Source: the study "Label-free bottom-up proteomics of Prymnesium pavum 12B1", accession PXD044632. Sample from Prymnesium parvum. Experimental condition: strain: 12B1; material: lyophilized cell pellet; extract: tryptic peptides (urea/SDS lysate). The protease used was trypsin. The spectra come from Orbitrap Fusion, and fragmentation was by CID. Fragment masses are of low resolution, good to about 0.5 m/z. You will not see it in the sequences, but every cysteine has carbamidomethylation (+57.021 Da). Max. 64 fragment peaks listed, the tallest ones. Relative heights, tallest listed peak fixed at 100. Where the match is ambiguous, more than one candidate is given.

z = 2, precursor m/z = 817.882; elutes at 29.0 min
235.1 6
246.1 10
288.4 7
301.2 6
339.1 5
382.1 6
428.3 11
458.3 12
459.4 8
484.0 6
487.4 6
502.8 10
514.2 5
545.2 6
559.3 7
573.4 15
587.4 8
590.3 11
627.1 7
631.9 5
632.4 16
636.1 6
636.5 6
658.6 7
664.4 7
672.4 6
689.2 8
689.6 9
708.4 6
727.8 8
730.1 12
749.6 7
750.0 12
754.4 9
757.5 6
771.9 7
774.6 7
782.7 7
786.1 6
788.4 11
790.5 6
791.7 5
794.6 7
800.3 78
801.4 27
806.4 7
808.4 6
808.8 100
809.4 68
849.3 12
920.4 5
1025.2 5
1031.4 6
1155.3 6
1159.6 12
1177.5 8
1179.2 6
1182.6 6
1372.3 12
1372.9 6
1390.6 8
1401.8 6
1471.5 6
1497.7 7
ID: HPVEGEAEAEQPDVK
Certainty: highly likely
Runners-up: -
Formula: C69H107N19O27
Calculated monoisotopic mass: 1633.7584 Da
Explained intensity: 26%
Backbone bonds with an ion: 6 of 14
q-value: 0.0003
Protein: WW domain-containing protein (AB1Y20_002640, A0AB34J9M6)
Order not shown by the fragments: V3-E8, E10-Q11, P12-D13, V14-K15
Peak assignments:
235.1 6 b_2+
246.1 10 y_2+
288.4 7 ?
301.2 6 ?
339.1 5 ?
382.1 6 ?
428.3 11 ?
458.3 12 y_4+
459.4 8 ?
484.0 6 ?
487.4 6 ?
502.8 10 ?
514.2 5 ?
545.2 6 ?
559.3 7 ?
573.4 15 ?
587.4 8 ?
590.3 11 ?
627.1 7 ?
631.9 5 ?
632.4 16 ?
636.1 6 ?
636.5 6 ?
658.6 7 ?
664.4 7 ?
672.4 6 ?
689.2 8 ?
689.6 9 ?
708.4 6 ?
727.8 8 ?
730.1 12 ?
749.6 7 y_14++
750.0 12 ?
754.4 9 ?
757.5 6 ?
771.9 7 ?
774.6 7 ?
782.7 7 ?
786.1 6 ?
788.4 11 ?
790.5 6 ?
791.7 5 ?
794.6 7 ?
800.3 78 ?
801.4 27 ?
806.4 7 ?
808.4 6 ?
808.8 100 prec-H2O++
809.4 68 ?
849.3 12 b_8+
920.4 5 b_9+
1025.2 5 ?
1031.4 6 b_10-H2O+
1155.3 6 ?
1159.6 12 b_11-H2O+
1177.5 8 b_11+
1179.2 6 ?
1182.6 6 ?
1372.3 12 ?
1372.9 6 ?
1390.6 8 ?
1401.8 6 ?
1471.5 6 b_14-NH3+
1497.7 7 y_14+